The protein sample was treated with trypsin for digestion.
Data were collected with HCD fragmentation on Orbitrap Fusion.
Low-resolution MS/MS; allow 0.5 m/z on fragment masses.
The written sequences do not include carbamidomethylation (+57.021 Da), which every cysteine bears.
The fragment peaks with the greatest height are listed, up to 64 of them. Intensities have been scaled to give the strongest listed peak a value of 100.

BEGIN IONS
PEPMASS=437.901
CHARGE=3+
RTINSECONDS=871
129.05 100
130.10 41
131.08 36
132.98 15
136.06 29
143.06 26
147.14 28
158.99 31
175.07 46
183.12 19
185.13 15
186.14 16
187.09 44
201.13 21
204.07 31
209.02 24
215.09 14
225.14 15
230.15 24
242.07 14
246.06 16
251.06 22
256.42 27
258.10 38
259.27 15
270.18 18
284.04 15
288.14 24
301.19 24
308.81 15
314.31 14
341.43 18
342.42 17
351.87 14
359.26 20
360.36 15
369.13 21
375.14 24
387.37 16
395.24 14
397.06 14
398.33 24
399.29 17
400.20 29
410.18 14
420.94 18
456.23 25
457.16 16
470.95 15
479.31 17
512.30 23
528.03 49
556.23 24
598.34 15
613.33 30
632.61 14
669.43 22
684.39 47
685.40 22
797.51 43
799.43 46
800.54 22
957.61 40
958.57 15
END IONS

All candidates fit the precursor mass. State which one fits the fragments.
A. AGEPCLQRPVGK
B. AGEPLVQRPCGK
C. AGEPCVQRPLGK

A, peptide AGEPCLQRPVGK.

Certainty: very high, 99%
Annotation:
ion	m/z
y1	147.14
y2	204.07
y4	400.20
y5	556.23
y6	684.39
y7	797.51
y8	957.61
y8^2+	479.31
y9^2+	528.03
b2	129.05
b3	258.10
y2-H2O	186.14
y2-NH3	187.09
a3	230.15
y6 isotope	685.40
y8 isotope	958.57